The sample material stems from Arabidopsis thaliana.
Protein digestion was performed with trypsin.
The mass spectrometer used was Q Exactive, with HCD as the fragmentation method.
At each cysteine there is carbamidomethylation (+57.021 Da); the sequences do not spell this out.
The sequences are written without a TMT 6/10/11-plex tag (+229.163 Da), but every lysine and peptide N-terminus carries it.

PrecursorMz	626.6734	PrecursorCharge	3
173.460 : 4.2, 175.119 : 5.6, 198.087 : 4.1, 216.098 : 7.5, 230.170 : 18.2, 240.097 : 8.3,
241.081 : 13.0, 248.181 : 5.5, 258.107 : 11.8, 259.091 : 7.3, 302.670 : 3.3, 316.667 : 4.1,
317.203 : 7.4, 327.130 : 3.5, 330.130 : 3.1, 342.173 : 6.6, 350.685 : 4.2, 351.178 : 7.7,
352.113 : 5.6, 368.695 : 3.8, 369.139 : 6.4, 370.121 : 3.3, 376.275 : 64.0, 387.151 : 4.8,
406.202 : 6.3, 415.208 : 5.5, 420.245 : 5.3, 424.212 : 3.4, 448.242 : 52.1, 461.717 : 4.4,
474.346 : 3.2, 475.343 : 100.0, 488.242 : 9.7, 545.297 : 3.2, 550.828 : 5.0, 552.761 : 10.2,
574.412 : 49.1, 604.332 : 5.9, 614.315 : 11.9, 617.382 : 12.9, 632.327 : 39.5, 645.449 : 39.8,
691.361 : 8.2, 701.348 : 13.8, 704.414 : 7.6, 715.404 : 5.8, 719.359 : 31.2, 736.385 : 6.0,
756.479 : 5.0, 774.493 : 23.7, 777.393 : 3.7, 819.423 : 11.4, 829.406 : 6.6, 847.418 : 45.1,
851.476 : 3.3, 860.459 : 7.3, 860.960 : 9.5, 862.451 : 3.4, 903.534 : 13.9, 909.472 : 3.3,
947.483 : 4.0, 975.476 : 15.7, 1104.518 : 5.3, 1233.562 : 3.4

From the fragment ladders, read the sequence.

Precursor m/z = 626.6734, charge = 3+, neutral mass = 1876.998 Da.

y series, C-terminal residue first, counted from water plus a proton (19.018):
y1 376.275: +357.257 = K(+229.16)
y2 475.343: +99.068 = V
y3 574.412: +99.069 = V
y4 645.449: +71.037 = A
y5 774.493: +129.044 = E
y6 903.534: +129.041 = E
Gap between the last y ion and the whole peptide (MH+): 974.47 = a gap (residues unknown)

b-ion ladder, read starting at the N-terminus, from a single proton (1.007):
b1 317.203: +316.196 = S with the terminal +229.16
b2 448.242: +131.039 = M
b3 545.297: +97.055 = P
b4 632.327: +87.030 = S
b5 719.359: +87.032 = S
b6 847.418: +128.059 = Q
b7 975.476: +128.058 = Q
b8 1104.518: +129.042 = E
b9 1233.562: +129.044 = E

The peptide in the match is SMPSSQQEEAVVK, at 1876.997 Da by calculation.

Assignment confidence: 0.99
Annotation: 198.087 int(SQ-H2O), 216.098 int(SQ), 230.170 cleaved tag, 240.097 int(QE-H2O), 241.081 int(EE-H2O), 258.107 int(QE), 259.091 int(EE), 317.203 b1, 330.130 int(EEA), 369.139 int(QEE-H2O), 376.275 y1, 387.151 int(QEE), 420.245 a2, 448.242 b2, 475.343 y2, 545.297 b3, 574.412 y3, 604.332 a4, 614.315 b4-H2O, 632.327 b4, 645.449 y4, 691.361 a5, 701.348 b5-H2O, 719.359 b5, 756.479 y5-H2O, 774.493 y5, 819.423 a6, 829.406 b6-H2O, 847.418 b6, 903.534 y6, 947.483 a7, 975.476 b7, 1104.518 b8, 1233.562 b9